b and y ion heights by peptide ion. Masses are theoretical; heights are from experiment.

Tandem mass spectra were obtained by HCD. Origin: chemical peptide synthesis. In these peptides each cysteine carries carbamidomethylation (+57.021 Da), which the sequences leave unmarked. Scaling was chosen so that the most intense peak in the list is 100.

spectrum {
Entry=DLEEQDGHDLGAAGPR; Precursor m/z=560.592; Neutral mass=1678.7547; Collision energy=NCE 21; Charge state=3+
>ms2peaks
726.329 = 100 y14++
661.808 = 39 y13++
229.118 = 26 b2
597.286 = 12 y12++
533.257 = 8 y11++
528.289 = 8 y6
358.161 = 8 b3
400.230 = 5 y4
329.193 = 4 y3
475.744 = 4 y10++
640.773 = 3 b12++
487.203 = 3 b4
471.267 = 2 y5
576.744 = 2 b10++
605.255 = 2 b11++
520.202 = 1 b9++
756.400 = 1 y8
676.292 = 1 b13++
264.648 = 1 y6++
1039.396 = 1 b9
641.373 = 1 y7
615.262 = 1 b5
447.233 = 1 y9++
200.619 = 1 y4++
730.289 = 1 b6
236.137 = 1 y5++
272.172 = 1 y2
924.369 = 1 b8
462.688 = 1 b8++
782.871 = 1 y15++
1152.480 = 1 b10
1209.502 = 1 b11
950.480 = 1 y10
1065.507 = 1 y11
893.459 = 1 y9
321.190 = 1 y7++
704.802 = 1 b14++
175.119 = 1 y1
1280.539 = 1 b12
}

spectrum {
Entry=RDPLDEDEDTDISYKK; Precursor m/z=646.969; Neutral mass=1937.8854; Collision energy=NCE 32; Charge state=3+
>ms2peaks
597.299 = 100 b5
841.369 = 77 b7
482.272 = 65 b4
525.303 = 56 y4
726.342 = 45 b6
969.489 = 42 y8
272.135 = 39 b2
753.414 = 37 y6
854.462 = 32 y7
638.387 = 32 y5
369.188 = 23 b3
1085.438 = 23 b9
275.208 = 20 y2
147.113 = 19 y1
427.735 = 17 y7++
1301.513 = 16 b11
438.271 = 16 y3
1098.531 = 12 y9
485.248 = 11 y8++
1213.558 = 10 y10
607.283 = 8 y10++
549.769 = 7 y9++
319.697 = 6 y5++
593.747 = 6 b10++
421.188 = 4 b7++
671.804 = 4 y11++
299.153 = 4 b5++
377.211 = 4 y6++
834.386 = 3 y14++
363.674 = 3 b6++
543.223 = 2 b9++
1457.628 = 2 y12
241.640 = 2 b4++
729.318 = 2 y12++
1342.601 = 2 y11
1186.486 = 2 b10
651.260 = 1 b11++
485.709 = 1 b8++
}

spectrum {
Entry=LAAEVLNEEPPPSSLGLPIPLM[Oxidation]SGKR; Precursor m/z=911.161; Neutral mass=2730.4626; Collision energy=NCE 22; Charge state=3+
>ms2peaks
881.998 = 100 y17++
1068.062 = 31 y20++
1124.604 = 27 y21++
946.519 = 23 y18++
484.277 = 20 b5
507.792 = 19 y9++
1014.576 = 19 y9
969.489 = 19 b9
1011.040 = 14 y19++
597.361 = 13 b6
402.723 = 11 y7++
385.208 = 11 b4
804.440 = 11 y7
840.446 = 10 b8
1174.138 = 7 y22++
833.471 = 7 y16++
711.404 = 4 b7
185.128 = 4 b2
592.845 = 3 y11++
256.166 = 3 b3
1274.178 = 3 y24++
564.334 = 2 y10++
1238.659 = 2 y23++
1184.682 = 2 y11
784.945 = 2 y15++
1066.542 = 2 b10
1717.901 = 2 b17
175.119 = 1 y1
1604.817 = 1 b16
649.387 = 1 y12++
447.267 = 1 y4
692.903 = 1 y13++
}

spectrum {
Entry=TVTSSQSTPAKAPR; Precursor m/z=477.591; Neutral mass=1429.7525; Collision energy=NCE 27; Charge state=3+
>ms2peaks
615.826 = 100 y12++
201.123 = 21 b2
565.302 = 14 y11++
521.786 = 12 y10++
639.394 = 11 y6
827.473 = 6 y8
272.172 = 4 y2
343.209 = 3 y3
320.200 = 3 y6++
}

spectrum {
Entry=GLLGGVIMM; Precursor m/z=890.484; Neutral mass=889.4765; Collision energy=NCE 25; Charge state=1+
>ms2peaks
497.308 = 100 b6
610.392 = 62 b7
741.433 = 31 b8
398.240 = 11 b5
720.378 = 8 y7
281.099 = 8 y2
394.183 = 5 y3
607.294 = 5 y6
284.197 = 4 b3
341.218 = 3 b4
493.251 = 2 y4
550.273 = 2 y5
171.113 = 1 b2
}